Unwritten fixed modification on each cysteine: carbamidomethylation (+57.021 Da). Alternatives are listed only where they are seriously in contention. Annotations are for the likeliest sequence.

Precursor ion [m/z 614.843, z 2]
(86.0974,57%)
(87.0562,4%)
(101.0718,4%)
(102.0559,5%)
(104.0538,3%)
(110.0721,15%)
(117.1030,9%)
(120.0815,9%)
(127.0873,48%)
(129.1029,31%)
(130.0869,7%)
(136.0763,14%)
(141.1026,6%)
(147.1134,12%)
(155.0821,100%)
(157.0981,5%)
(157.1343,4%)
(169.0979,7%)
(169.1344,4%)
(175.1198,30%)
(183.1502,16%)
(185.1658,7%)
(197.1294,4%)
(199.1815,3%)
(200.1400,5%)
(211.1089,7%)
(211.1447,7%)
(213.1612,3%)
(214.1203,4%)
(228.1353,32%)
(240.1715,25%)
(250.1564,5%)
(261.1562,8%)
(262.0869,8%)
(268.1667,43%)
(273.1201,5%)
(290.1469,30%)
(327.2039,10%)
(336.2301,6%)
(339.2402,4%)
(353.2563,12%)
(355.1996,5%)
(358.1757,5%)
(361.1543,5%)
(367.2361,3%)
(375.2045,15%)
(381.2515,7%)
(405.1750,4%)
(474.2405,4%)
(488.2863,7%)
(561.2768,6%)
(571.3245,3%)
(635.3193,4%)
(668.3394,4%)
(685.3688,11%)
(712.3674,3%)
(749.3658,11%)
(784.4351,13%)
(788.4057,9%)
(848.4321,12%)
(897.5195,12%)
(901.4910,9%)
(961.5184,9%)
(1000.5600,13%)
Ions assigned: b2 at 155.08; imm. L/I at 86.10; a2 at 127.09; b3 at 268.17; IN internal at 228.14; y1-H2O at 129.10; a3 at 240.17; PI-CO internal at 183.15; y3 at 375.20; y7-CH4SO at 784.44; y7 at 848.43; a4 at 353.26; y1 at 147.11; y8-CH4SO at 897.52; y6-CH4SO at 685.37; y6 at 749.37; LVN internal at 327.20; y8 at 961.52; y2 at 261.16; NM(ox) internal at 262.09; LV-CO internal at 185.17; y1-NH3 at 130.09; y4 at 488.29; b4 at 381.25; PI internal at 211.14; IN-CO internal at 200.14; b3-H2O at 250.16; VNM(ox) internal at 361.15; y3-NH3 at 358.18; LVNM(ox) internal at 474.24; VN internal at 214.12; y5 at 635.32; imm. N at 87.06; LV internal at 213.16; y5-CH4SO at 571.32; imm. M at 104.05
Top hit: GPILVNM(ox)INNK
Estimated confidence: very strong
Elemental formula: C53H93N15O16S | Calculated monoisotopic mass: 1227.6645 Da | Explained intensity: 71% | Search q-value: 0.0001 | Protein: Flagellar assembly factor FliW (fliW, Q1Q2S4) | Species: Kuenenia stuttgartiensis | Neutral mass: 1227.671 Da | Order taken from the database: G1-P2

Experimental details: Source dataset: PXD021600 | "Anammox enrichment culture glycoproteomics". Organisms in this study: Candidatus Kuenenia stuttgartensis and Candidatus Brocadia sapporoensis. Sample details: material: enrichment culture biomass. The proteins had been digested by trypsin. Instrument used: Q Exactive. Fragmentation used: HCD.